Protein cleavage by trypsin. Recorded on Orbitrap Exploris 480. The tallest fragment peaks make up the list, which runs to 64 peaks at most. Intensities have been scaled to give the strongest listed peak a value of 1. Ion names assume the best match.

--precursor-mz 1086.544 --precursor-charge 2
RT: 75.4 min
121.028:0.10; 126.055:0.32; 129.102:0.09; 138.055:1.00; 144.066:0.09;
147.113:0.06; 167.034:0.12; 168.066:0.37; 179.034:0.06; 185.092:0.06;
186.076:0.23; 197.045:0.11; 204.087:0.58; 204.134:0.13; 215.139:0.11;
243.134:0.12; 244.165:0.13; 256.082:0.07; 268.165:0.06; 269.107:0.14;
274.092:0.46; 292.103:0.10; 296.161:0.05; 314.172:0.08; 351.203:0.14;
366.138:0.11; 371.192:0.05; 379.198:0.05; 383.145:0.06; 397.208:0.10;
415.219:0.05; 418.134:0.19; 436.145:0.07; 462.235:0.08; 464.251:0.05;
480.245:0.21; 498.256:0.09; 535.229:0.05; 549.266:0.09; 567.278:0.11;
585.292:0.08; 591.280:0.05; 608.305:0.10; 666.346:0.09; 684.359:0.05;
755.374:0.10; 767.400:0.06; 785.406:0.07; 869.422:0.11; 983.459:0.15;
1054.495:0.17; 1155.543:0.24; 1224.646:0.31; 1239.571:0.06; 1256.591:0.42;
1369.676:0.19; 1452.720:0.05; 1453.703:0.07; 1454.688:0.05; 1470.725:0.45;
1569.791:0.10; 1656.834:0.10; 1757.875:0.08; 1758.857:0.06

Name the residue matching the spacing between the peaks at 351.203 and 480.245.
Measured gap 129.042 versus residue mass 129.043: a match to glutamate (E).

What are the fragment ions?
{"y1-H2O+": 129.102, "y1+": 147.113, "y2+": 204.134, "a2+": 215.139, "b2+": 243.134, "b3-H2O+": 296.161, "b3+": 314.172, "y3+": 351.203, "b4-H2O+": 397.208, "b4+": 415.219, "y4-H2O+": 462.235, "y4+": 480.245, "b5-H2O+": 498.256, "b6-H2O+": 585.292, "y5-NH3+": 591.280, "y5+": 608.305, "b7-H2O+": 684.359, "y6+": 755.374, "y14++": 785.406, "y7+": 869.422, "y8+": 983.459, "y9+": 1054.495, "y10+": 1155.543, "y11-NH3+": 1239.571, "y11+": 1256.591, "y12+": 1369.676, "y13-H2O+": 1452.720, "y13-NH3+": 1453.703, "y13+": 1470.725, "y14+": 1569.791, "y15+": 1656.834, "y16+": 1757.875}

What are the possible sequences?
{"ELATTSVTLTTANNFQEFGK": "firm, 99%"}

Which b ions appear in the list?
b2, b3 and b4.